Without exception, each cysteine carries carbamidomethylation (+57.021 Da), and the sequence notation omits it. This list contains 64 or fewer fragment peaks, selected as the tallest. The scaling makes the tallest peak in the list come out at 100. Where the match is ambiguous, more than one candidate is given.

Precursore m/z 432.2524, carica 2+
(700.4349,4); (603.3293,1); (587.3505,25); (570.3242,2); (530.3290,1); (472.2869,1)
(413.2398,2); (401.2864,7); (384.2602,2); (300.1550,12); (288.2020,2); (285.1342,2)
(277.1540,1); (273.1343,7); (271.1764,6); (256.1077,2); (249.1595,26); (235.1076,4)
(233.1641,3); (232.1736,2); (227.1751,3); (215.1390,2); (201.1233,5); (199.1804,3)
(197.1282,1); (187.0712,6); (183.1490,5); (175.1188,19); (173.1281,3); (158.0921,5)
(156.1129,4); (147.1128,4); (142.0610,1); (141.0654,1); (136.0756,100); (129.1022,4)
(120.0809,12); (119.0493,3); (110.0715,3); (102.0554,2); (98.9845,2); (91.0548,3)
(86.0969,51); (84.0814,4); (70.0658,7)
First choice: YLGELLR 50% or YLGEILR 50%
The sequence fits with Ile and with Leu.
Fragment matches (top candidate):
136.0756	imm Y
86.0969	imm L/I
249.1595	a2
587.3505	y5
175.1188	y1
300.1550	int LGE
401.2864	y3
271.1764	y2-NH3
187.0712	int GE
158.0921	y1-NH3
700.4349	y6
199.1804	int LL-CO
227.1751	int LL
384.2602	y3-NH3
413.2398	int LGEL
288.2020	y2
102.0554	imm E
570.3242	y5-NH3
277.1540	b2
530.3290	y4

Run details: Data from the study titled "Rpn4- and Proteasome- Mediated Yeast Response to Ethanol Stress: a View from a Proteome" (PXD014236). Source organism: Saccharomyces cerevisiae. Sample conditions: medium: YPD. Protein digestion was performed with trypsin. Data acquired on Q Exactive HF.